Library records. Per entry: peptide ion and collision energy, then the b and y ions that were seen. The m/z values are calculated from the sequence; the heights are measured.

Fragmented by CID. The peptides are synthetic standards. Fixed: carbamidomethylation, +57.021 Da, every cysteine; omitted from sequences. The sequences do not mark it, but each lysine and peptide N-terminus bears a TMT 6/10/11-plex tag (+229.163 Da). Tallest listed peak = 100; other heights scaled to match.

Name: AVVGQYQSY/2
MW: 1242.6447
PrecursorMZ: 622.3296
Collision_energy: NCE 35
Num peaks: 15
182.081 8 y1
269.113 54 y2
301.207 8 b1
397.172 23 y3
400.276 35 b2
499.344 31 b3
556.366 8 b4
560.235 35 y4
684.424 62 b5
745.315 23 y6
844.384 27 y7
847.488 42 b6
943.452 8 y8
975.546 100 b7
1062.578 12 b8

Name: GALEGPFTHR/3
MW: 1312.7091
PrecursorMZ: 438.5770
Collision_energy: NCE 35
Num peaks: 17
175.119 7 y1
207.116 2 y3²⁺
280.651 2 y4²⁺
312.178 12 y2
357.688 100 y6²⁺
358.229 53 b2
413.226 45 y3
422.209 11 y7²⁺
471.313 41 b3
478.751 2 y8²⁺
560.294 28 y4
570.306 6 b9²⁺
600.355 72 b4
657.377 70 b5
714.368 14 y6
843.411 1 y7
901.498 1 b7

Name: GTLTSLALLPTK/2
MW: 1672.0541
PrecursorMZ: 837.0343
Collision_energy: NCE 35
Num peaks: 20
376.276 11 y1
388.239 5 b2
477.323 2 y2
501.323 7 b3
574.376 100 y3
602.371 8 b4
687.460 30 y4
689.403 11 b5
800.544 17 y5
802.487 15 b6
871.581 17 y6
873.524 33 b7
984.665 6 y7
986.608 52 b8
1071.698 11 y8
1099.692 67 b9
1172.745 8 y9
1285.829 3 y10
1297.793 2 b11
1386.877 1 y11

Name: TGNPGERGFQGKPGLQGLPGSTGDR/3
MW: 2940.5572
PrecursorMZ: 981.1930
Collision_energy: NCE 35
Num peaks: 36
388.239 1 b2
471.254 1 b7²⁺
502.282 6 b3
637.328 1 b10²⁺
689.321 10 y7
785.399 7 b6
802.405 2 y8
806.454 1 y14²⁺
834.965 3 y15²⁺
844.468 21 b12²⁺
859.427 5 y9
892.994 2 b13²⁺
898.994 2 y16²⁺
921.505 5 b14²⁺
941.500 3 b7
987.485 1 y10
1001.039 2 y18²⁺
1042.076 5 b16²⁺
1070.587 13 b17²⁺
1079.090 6 y19²⁺
1100.569 1 y11
1127.129 13 b18²⁺
1157.591 1 y12
1172.122 1 y21²⁺
1204.166 3 b20²⁺
1220.648 11 y22²⁺
1247.682 1 b21²⁺
1254.644 14 y13
1273.649 2 b10
1277.670 1 y23²⁺
1298.206 3 b22²⁺
1306.181 7 y24²⁺
1326.717 1 b23²⁺
1330.670 2 b11
1384.230 100 b24²⁺
1687.928 3 b12

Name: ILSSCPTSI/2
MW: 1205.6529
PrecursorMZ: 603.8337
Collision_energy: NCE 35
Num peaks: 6
219.134 2 y2
343.254 100 b1
417.234 11 y4
577.265 2 y5
790.433 17 b5
988.534 5 b7

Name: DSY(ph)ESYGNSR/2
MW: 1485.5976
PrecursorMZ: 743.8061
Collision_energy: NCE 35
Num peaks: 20
262.151 13 y2
342.159 6 y6²⁺
345.197 83 b1
376.194 14 y3
432.229 14 b2
433.215 52 y4
528.195 2 y8²⁺
571.711 2 y9²⁺
596.279 41 y5
675.259 8 b3
683.311 100 y6
804.301 96 b4
812.353 19 y7
891.333 23 b5
1054.397 35 b6
1055.383 26 y8
1111.418 33 b7
1142.415 89 y9
1225.461 42 b8
1312.493 24 b9